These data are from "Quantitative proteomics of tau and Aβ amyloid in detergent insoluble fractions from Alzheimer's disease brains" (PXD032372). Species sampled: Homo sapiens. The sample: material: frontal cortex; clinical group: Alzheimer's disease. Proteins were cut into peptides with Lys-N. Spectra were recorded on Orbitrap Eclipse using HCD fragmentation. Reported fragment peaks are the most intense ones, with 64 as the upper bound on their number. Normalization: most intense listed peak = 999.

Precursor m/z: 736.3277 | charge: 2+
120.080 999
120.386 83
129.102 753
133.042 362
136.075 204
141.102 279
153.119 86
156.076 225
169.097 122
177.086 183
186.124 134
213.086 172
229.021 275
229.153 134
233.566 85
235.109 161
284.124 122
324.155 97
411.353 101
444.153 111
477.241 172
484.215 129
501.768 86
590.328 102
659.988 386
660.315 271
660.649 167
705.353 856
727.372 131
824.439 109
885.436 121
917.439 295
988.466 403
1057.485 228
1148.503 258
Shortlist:
1. [Carbamidomethyl]-KYQIDPDAC[Carbamidomethyl]FSA (prob. 65%)
2. K[Carbamidomethyl]YQIDPDAC[Carbamidomethyl]FSA (prob. 20%)
The fragments leave the site open.
Peak labels for the leading candidate: 120.080 -> imm(F) | 133.042 -> imm(C(cam)) | 136.075 -> imm(Y) | 177.086 -> y2 | 186.124 -> b1 | 213.086 -> int DP | 235.109 -> int FS | 284.124 -> int PDA | 324.155 -> y3 | 444.153 -> int PDAC[Carbamidomethyl] | 477.241 -> b3 | 590.328 -> b4 | 705.353 -> b5 | 917.439 -> b7 | 988.466 -> b8 | 1148.503 -> b9